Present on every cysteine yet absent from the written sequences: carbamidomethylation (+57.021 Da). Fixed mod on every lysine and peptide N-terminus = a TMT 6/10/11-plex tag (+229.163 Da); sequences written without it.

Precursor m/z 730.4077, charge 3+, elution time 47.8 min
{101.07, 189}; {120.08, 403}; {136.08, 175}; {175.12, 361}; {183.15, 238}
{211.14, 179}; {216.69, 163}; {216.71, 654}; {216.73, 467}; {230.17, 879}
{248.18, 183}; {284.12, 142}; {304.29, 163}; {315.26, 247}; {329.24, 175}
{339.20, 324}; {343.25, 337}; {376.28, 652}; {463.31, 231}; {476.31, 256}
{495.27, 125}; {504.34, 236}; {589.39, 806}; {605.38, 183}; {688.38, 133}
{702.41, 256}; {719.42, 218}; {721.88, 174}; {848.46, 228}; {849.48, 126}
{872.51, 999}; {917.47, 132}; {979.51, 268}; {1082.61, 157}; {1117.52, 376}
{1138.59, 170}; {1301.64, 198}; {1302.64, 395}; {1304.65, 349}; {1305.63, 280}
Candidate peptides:
1) VFLPGEPLQMENTQK 0.99
PTMs: only the fixed ones
Precursor error: +2.1 ppm
Source protein: A-kinase anchor protein 13 (Akap13, F1M3G7)
Organism: Rattus norvegicus
Observed mass: 2188.201 Da
Matched peaks: 101.07 is imm. Q; 120.08 is imm. F; 230.17 is tag ion; 284.12 is int(PGE); 329.24 is b1; 339.20 is int(PLQ); 376.28 is y1; 476.31 is b2; 504.34 is y2; 589.39 is b3; 605.38 is y3; 702.41 is y4-NH3; 719.42 is y4; 848.46 is y5; 872.51 is b6; 979.51 is y6

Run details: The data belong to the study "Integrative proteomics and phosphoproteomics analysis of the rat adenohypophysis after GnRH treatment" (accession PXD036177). The sample material stems from Rattus norvegicus. Recorded for this sample: material: adenohypophysis; multiplexed conditions: negative control and GnRH (gonadorelin) treated. The proteins had been digested by trypsin. Instrument: Q Exactive HF, HCD.